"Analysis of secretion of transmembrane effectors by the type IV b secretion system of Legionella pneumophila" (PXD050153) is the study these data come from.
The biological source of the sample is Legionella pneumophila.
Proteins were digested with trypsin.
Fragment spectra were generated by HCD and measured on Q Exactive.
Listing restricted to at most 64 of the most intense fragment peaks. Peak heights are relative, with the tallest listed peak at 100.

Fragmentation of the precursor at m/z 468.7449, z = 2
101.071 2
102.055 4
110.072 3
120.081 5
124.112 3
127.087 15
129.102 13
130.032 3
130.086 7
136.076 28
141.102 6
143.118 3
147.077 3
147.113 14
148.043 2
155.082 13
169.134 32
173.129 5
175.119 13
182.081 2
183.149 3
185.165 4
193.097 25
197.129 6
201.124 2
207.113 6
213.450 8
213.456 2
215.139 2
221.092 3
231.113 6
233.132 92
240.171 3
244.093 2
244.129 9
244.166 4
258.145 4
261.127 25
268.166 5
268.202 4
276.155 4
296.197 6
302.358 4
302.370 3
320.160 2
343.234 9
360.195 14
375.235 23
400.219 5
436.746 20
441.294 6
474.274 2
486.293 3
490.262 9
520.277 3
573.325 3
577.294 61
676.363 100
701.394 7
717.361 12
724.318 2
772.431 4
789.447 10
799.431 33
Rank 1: M[+15.9949]IVSDSIR (confident)
Theoretical neutral mass: 935.4746 Da | Precursor mass error: +0.7 ppm | Bonds covered: 6 of 7 | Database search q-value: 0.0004 | Order not fixed by the main ion series: S6-I7
Assignments:
101.071 2 unassigned
102.055 4 unassigned
110.072 3 unassigned
120.081 5 unassigned
124.112 3 unassigned
127.087 15 unassigned
129.102 13 unassigned
130.032 3 unassigned
130.086 7 unassigned
136.076 28 unassigned
141.102 6 unassigned
143.118 3 unassigned
147.077 3 unassigned
147.113 14 unassigned
148.043 2 unassigned
155.082 13 unassigned
169.134 32 unassigned
173.129 5 SI-CO internal
175.119 13 y1
182.081 2 unassigned
183.149 3 unassigned
185.165 4 unassigned
193.097 25 unassigned
197.129 6 b2-CH4SO
201.124 2 SI internal
207.113 6 unassigned
213.450 8 unassigned
213.456 2 unassigned
215.139 2 unassigned
221.092 3 unassigned
231.113 6 unassigned
233.132 92 a2
240.171 3 unassigned
244.093 2 unassigned
244.129 9 unassigned
244.166 4 unassigned
258.145 4 unassigned
261.127 25 b2
268.166 5 unassigned
268.202 4 unassigned
276.155 4 unassigned
296.197 6 b3-CH4SO
302.358 4 unassigned
302.370 3 unassigned
320.160 2 unassigned
343.234 9 unassigned
360.195 14 b3
375.235 23 y3
400.219 5 unassigned
436.746 20 precursor-CH4SO 2+
441.294 6 unassigned
474.274 2 unassigned
486.293 3 unassigned
490.262 9 y4
520.277 3 unassigned
573.325 3 unassigned
577.294 61 y5
676.363 100 y6
701.394 7 unassigned
717.361 12 unassigned
724.318 2 unassigned
772.431 4 unassigned
789.447 10 y7
799.431 33 unassigned